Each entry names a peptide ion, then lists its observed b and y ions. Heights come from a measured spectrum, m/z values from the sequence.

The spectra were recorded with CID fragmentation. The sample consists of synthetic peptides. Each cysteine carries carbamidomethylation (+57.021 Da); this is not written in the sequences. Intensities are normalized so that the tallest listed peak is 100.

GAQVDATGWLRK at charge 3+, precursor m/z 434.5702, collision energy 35
129.066 5 b2
257.124 8 b3
356.193 3 b4
380.727 1 y6++
416.298 9 y3
473.759 27 y8++
523.293 100 y9++
578.299 20 b11++
587.322 83 y10++

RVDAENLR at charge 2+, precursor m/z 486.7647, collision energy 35
175.119 25 y1
256.177 6 b2
286.145 7 b5++
288.203 12 y2
359.180 1 y6++
371.204 82 b3
399.709 4 b7++
402.246 33 y3
408.714 4 y7++
442.241 14 b4
531.289 3 y4
571.283 33 b5
602.326 100 y5
685.326 31 b6
717.353 20 y6
798.410 25 b7
816.421 21 y7

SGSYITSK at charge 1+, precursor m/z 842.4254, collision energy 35
335.193 100 y3
395.156 24 b4
448.277 42 y4
508.240 40 b5
609.288 39 b6
611.340 21 y5
696.320 24 b7
698.372 26 y6
755.393 4 y7

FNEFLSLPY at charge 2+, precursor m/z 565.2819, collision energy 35
182.081 6 y1
262.119 2 b2
279.134 85 y2
391.161 2 b3
392.218 59 y3
479.250 60 y4
538.230 13 b4
592.334 6 y5
651.314 100 b5
738.346 60 b6
739.403 20 y6
851.430 41 b7
868.445 7 y7
948.483 5 b8